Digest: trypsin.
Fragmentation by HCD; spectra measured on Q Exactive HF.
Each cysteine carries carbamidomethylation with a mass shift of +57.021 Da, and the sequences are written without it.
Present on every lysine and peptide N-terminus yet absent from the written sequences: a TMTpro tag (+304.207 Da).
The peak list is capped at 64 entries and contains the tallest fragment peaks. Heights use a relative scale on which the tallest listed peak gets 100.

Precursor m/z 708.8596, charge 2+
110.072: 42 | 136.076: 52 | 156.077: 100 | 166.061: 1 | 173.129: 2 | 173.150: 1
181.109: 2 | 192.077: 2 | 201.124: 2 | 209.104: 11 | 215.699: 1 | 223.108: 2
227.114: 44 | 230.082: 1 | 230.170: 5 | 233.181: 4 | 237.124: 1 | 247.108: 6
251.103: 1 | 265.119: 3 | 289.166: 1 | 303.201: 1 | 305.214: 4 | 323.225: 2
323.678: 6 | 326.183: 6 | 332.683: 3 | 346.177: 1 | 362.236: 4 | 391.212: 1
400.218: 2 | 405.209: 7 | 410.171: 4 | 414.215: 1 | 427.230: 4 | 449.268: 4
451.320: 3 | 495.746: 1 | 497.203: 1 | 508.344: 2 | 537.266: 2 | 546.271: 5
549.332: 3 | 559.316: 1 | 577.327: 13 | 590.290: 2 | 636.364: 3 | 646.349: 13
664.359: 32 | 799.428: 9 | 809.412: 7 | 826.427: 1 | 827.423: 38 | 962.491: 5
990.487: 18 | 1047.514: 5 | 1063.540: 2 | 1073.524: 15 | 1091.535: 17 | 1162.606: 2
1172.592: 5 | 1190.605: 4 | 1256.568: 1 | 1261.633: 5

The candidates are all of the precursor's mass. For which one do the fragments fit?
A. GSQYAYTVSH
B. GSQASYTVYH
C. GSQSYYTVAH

The answer is GSQSYYTVAH, option C. Matched fragment ions of the b and y series: 5 for A, 5 for B and 14 for C.

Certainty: 0.99
What each peak is: 156.077 -> y1+, 136.076 -> immonium Y, 227.114 -> y2+, 110.072 -> immonium H, 827.423 -> b5+, 664.359 -> b4+, 990.487 -> b6+, 1091.535 -> b7+, 1073.524 -> b7-H2O+, 646.349 -> b4-H2O+, 577.327 -> b3+, 209.104 -> y2-H2O+, 799.428 -> a5+, 809.412 -> b5-H2O+, 247.108 -> int. YT-H2O, 326.183 -> y3+, 1172.592 -> b8-H2O+, 962.491 -> a6+, 1261.633 -> b9+, 305.214 -> whole tag, 1190.605 -> b8+, 362.236 -> b1+, 449.268 -> b2+, 427.230 -> y4+, 265.119 -> int. YT, 636.364 -> a4+, 549.332 -> a3+, 1063.540 -> a7+, 173.129 -> int. TV-CO, 201.124 -> int. TV, 590.290 -> y5+, 1162.606 -> a8+, 223.108 -> int. SY-CO, 237.124 -> int. YT-CO, 559.316 -> b3-H2O+, 251.103 -> int. SY